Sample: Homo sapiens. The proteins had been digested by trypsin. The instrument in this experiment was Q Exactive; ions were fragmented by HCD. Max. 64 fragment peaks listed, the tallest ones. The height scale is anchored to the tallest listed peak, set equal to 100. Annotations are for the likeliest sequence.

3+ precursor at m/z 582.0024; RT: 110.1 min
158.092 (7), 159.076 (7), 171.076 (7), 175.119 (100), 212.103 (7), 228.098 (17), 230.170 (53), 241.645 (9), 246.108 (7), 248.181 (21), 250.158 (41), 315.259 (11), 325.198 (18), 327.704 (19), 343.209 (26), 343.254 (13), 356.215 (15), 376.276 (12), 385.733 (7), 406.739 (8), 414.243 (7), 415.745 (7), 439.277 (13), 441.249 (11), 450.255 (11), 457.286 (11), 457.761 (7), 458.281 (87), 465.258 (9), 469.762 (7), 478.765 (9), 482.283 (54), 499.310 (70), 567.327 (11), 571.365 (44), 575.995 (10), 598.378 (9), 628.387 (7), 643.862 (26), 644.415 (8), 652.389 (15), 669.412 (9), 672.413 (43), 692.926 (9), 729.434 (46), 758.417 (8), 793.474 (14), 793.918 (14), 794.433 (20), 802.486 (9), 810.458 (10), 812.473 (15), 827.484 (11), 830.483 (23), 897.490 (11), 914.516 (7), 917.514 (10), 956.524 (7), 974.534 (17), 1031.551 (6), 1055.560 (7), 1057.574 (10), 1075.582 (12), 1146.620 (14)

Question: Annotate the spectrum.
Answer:
| m/z | ion |
|---|---|
| 175.12 | y1 +R |
| 499.31 | y4 +PAR |
| 250.16 | y4^2 |
| 598.38 | y5 +V |
| 669.41 | y6 +A |
| 385.73 | y7^2 +T |
| 827.48 | y8 +G |
| 414.24 | y8^2 |
| 914.52 | y9 +S |
| 457.76 | y9^2 |
| 643.86 | y13^2 |
| 343.25 | b1 +[TMT6plex]-L |
| 458.28 | b2 +D |
| 571.37 | b3 +L |
| 672.41 | b4 +T |
| 729.43 | b5 +G |
| 830.48 | b6 +T |
| 917.51 | b7 +S |
| 974.53 | b8 +G |
| 1075.58 | b9 +T |
| 1146.62 | b10 +A |
| 158.09 | y1-17 |
| 482.28 | y4-17 |
| 241.65 | y4-17^2 |
| 652.39 | y6-17 |
| 810.46 | y8-17 |
| 897.49 | y9-17 |
| 1055.56 | y11-17 |
| 812.47 | b6-18 |
| 956.52 | b8-18 |
| 1057.57 | b9-18 |
| 315.26 | a1 |
| 644.42 | a4 |
| 802.49 | a6 |
| 576.00 | prec-18^3 |
| 159.08 | int. TG |
| 228.10 | int. GTS-18 |
| 246.11 | int. GTS |
| 325.20 | int. PAR |
| 230.17 | whole tag |

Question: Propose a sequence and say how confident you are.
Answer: [TMT6plex]-LDLTGTSGTAVPARR
Chance of being right: 99%